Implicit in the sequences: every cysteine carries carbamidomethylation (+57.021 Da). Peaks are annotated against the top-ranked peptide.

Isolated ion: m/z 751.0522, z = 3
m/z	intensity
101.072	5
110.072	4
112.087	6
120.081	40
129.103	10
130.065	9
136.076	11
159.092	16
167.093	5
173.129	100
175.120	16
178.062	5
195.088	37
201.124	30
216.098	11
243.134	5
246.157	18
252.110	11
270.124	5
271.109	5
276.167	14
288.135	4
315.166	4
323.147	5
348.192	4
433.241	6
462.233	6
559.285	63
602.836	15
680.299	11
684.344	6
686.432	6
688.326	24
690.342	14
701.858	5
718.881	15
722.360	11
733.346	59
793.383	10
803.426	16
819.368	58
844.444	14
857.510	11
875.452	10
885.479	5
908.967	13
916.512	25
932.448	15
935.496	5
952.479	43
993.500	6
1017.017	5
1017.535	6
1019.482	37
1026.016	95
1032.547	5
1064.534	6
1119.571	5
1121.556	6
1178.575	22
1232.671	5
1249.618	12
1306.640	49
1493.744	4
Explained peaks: 112.09 imm R-NH3, 120.08 imm F, 173.13 a2, 175.12 y1, 201.12 b2, 276.17 y2, 348.19 b3, 462.23 y4, 559.29 y5, 684.34 y18 3+, 688.33 y6, 819.37 y7, 844.44 y15 2+, 908.97 y16 2+, 932.45 y8, 935.50 b8, 952.48 y17 2+, 1017.02 y18-H2O 2+, 1019.48 y9, 1026.02 y18 2+, 1032.55 b9, 1232.67 b11
Assignment: SIFSESRKPTVSIMEPGETR
Estimated confidence: 0.99
PTMs: none | Theoretical neutral mass: 2250.1314 Da | Precursor error: +1.5 ppm | Protein's organism: Homo sapiens | Measured neutral mass: 2250.135 Da | Order not fixed by the main ion series: S1-I2, S6-K8, T10-V11, G17-E18

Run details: Sample: Homo sapiens. Digested with trypsin. Dissociation method: HCD.